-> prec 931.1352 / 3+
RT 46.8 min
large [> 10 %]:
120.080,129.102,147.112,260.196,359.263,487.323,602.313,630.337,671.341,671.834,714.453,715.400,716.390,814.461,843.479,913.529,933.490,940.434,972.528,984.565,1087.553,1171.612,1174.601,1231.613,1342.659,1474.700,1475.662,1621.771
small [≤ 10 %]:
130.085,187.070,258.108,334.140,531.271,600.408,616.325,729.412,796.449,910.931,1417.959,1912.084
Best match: GVRTSDVVVAGEFDQGSDEENIQVLK
Posterior probability: 90%
PTMs: none
Calculated monoisotopic mass: 2790.3672 Da
Intensity explained: 66%
Measured neutral mass: 2790.384 Da
Residues whose order the peaks leave open: G1-A10, G11-E12, D14-Q15
Fragment assignments: 147.112 y1, 260.196 y2, 359.263 y3, 487.323 y4, 600.408 y5, 714.453 y6, 843.479 y7, 972.528 y8, 1087.553 y9, 1174.601 y10, 1231.613 y11, 1474.700 y13, 1621.771 y14, 984.565 b10, 130.085 y1-NH3, 1342.659 y12-NH3, 671.341 y12-H2O++, 671.834 y12-NH3++, 129.102 a2, 187.070 internal GE, 258.108 internal AGE, 334.140 internal GEF, 120.080 immonium F

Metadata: In terms of species, the sample is from Homo sapiens. Fragmentation | HCD.